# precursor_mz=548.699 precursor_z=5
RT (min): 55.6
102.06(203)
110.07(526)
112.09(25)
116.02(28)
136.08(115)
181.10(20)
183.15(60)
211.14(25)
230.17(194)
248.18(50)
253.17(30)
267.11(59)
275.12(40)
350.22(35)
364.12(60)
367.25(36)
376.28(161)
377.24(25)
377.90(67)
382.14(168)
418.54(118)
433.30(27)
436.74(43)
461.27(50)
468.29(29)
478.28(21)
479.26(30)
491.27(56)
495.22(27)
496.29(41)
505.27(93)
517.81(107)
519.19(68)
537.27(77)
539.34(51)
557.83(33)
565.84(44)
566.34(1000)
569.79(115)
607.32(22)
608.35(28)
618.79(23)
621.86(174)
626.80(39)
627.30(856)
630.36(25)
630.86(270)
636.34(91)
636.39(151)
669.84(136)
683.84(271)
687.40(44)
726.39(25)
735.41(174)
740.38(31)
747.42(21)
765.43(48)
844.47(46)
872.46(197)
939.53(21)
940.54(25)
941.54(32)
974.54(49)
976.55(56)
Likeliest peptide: (+229.16)-FC(+57.02)VVHHEDLIEPLREPYK(+229.16) [99%]
Formula: C120[13C]8H197N29[15N]2O33S; Share of listed intensity explained: 88%; Observed mass: 2738.459 Da; Order not fixed by the main ion series: none
Peak labels: 102.06 = imm E | 110.07 = imm H | 112.09 = imm R-NH3 | 136.08 = imm Y | 183.15 = PL-CO internal | 211.14 = PL internal | 230.17 = whole tag | 267.11 = HE internal | 275.12 = HH internal | 364.12 = HED-H2O internal | 367.25 = PLR internal | 376.28 = y1+ | 377.24 = b1+ | 377.90 = y7+++ | 382.14 = HED internal | 418.54 = b8+++ | 436.74 = b5++ | 461.27 = y5++ | 495.22 = HEDL internal | 496.29 = EPLR internal | 505.27 = b6++ | 517.81 = y6++ | 519.19 = HHED internal | 537.27 = b2+ | 539.34 = y2+ | 557.83 = y7-NH3++ | 566.34 = y7++ | 569.79 = b7++ | 608.35 = a3+ | 621.86 = y8-H2O++ | 627.30 = b8++ | 630.86 = y8++ | 636.34 = b3+ | 636.39 = y3+ | 683.84 = b9++ | 687.40 = y9++ | 735.41 = b4+ | 740.38 = b10++ | 747.42 = y4-H2O+ | 765.43 = y4+ | 844.47 = a5+ | 872.46 = b5+

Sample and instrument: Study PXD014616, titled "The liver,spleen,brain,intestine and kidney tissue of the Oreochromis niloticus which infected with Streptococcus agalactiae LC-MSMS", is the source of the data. The sample was obtained from Oreochromis niloticus niloticus. Experimental condition: fraction: 10. Digestion enzyme: trypsin. Data were collected with HCD fragmentation on Q Exactive.